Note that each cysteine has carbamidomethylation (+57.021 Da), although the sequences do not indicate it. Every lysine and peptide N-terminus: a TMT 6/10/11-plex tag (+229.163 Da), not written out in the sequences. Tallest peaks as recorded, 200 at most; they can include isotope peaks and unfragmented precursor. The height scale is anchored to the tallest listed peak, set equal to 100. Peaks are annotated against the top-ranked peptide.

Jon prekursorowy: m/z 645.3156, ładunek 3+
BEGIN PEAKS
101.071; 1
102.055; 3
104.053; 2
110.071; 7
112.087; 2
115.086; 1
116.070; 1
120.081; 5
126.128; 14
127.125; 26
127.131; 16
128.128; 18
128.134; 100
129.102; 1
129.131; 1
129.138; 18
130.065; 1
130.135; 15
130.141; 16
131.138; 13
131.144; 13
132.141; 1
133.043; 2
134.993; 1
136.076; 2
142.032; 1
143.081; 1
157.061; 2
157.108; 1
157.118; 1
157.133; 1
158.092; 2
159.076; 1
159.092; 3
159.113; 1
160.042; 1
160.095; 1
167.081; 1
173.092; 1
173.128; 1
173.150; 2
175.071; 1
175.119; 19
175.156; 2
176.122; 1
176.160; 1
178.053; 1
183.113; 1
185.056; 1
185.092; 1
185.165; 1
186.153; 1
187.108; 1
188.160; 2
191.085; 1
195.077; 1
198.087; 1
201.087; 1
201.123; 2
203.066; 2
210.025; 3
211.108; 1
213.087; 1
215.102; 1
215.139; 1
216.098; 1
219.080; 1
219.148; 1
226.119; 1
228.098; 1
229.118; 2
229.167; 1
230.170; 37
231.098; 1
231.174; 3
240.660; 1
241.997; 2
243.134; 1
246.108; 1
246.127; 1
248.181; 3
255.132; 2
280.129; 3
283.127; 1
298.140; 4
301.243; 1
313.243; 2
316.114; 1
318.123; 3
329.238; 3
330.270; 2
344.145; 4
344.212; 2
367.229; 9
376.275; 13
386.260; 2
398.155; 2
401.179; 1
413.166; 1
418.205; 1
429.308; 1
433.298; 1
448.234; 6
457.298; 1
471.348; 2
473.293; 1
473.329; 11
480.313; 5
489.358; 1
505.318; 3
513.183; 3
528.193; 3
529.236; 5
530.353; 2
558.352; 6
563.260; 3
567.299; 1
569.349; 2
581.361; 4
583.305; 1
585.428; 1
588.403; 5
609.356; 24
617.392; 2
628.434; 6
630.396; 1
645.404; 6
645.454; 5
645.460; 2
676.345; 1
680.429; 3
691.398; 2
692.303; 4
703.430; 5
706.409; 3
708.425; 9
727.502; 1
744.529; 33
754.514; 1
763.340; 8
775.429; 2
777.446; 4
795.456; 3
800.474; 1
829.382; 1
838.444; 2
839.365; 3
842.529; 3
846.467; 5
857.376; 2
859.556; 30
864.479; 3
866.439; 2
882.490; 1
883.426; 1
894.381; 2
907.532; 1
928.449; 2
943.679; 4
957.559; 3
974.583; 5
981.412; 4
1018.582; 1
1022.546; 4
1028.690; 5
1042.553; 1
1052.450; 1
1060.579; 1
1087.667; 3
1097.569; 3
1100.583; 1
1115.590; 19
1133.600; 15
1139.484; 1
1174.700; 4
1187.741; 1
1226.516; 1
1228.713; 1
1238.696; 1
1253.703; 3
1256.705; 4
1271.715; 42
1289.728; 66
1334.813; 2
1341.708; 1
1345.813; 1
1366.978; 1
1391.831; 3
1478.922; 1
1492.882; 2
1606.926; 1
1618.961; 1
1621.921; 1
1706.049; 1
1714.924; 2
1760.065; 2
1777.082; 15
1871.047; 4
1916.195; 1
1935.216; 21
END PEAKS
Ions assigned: 128.134 (reporter ion), 230.170 (intact tag), 127.125 (reporter ion), 609.356 (b3), 175.119 (y1), 128.128 (reporter ion), 129.138 (reporter ion), 127.131 (reporter ion), 130.141 (reporter ion), 130.135 (reporter ion), 126.128 (reporter ion), 131.144 (reporter ion), 131.138 (reporter ion), 708.425 (b4), 367.229 (b1), 763.340 (y6), 110.071 (Imm-H), 448.234 (y3), 480.313 (b2), 981.412 (y8), 777.446 (b5-18), 581.361 (a3), 1022.546 (b8-18), 692.303 (y5), 864.479 (b6-18), 795.456 (b5), 102.055 (Imm-E), 563.260 (y4), 231.174 (intact tag isotope), 318.123 (y2-17), 680.429 (a4), 158.092 (y1-17), 112.087 (Imm-R-17), 894.381 (y7), 133.043 (Imm-C(cam)), 104.053 (Imm-M), 228.098 (int(SSA-18)), 129.131 (reporter ion), 316.114 (int(AED)), 176.122 (y1 isotope), 882.490 (b6), 1052.450 (y9), 1226.516 (y11), 157.108 (y1-18), 240.660 (b2^2), 132.141 (reporter ion isotope), 1139.484 (y10), 246.108 (int(SSA))
Peptide candidates:
1. HLEVSSASMAEDLCR | 0.99
Modifications: only the fixed ones
Formula: C76[13C]4H133N22[15N]O28S2
Monoisotopic mass: 1932.9236 Da
Precursor error: +0.7 ppm
Matched intensity: 45%
Protein's organism: Homo sapiens
Order taken from the database: L13-C14

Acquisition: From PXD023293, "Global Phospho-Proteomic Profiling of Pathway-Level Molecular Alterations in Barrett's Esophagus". Organism: Homo sapiens. The sample: material: esophageal biopsy; multiplexed: Barrett's esophagus, paired adjacent normal and non-Barrett's control biopsies. Digestion was done with trypsin. The mass spectrometer was Q Exactive HF-X. Processing: isotope clusters collapsed and converted to charge 1; other peaks left as measured.